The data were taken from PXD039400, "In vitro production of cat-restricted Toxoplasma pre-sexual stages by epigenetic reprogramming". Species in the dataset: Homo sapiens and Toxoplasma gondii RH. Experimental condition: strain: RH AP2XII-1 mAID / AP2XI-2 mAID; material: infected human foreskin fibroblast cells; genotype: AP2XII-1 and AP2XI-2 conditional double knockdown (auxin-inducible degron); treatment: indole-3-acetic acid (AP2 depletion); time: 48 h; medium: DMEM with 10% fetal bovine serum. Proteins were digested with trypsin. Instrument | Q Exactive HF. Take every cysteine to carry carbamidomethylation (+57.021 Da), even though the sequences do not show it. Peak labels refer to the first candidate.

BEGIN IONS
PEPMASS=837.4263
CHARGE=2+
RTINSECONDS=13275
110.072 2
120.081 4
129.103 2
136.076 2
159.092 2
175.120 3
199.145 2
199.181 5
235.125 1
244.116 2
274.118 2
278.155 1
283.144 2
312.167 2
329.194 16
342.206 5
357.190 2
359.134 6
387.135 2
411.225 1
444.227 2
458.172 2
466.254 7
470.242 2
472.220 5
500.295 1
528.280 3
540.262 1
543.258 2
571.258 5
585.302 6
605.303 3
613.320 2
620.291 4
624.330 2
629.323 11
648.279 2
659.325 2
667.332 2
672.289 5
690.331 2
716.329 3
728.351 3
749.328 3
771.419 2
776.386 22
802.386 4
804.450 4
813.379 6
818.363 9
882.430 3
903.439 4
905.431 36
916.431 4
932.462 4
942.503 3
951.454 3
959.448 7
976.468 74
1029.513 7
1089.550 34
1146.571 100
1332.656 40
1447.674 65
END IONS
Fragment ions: y10 at 1146.571, y8 at 976.468, y12 at 1447.674, y11 at 1332.656, y7 at 905.431, y9 at 1089.550, y6 at 776.386, y3 at 329.194, y5 at 629.323, y4 at 466.254, y8-NH3 at 959.448, b5 at 585.302, internal DWG at 359.134, a2 at 199.181, b3 at 342.206, internal IDWG at 472.220, immonium F at 120.081, b4 at 528.280, y1 at 175.120, immonium Y at 136.076, immonium W at 159.092, y3-NH3 at 312.167, immonium H at 110.072, internal WGL at 357.190
What it could be:
1. LIDWGLAEFYHPGR [firm]
PTMs: none; Molecular formula: C80H112N20O20; Intensity explained: 80%; Bonds covered: 11 of 13; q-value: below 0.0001; Organism: Toxoplasma gondii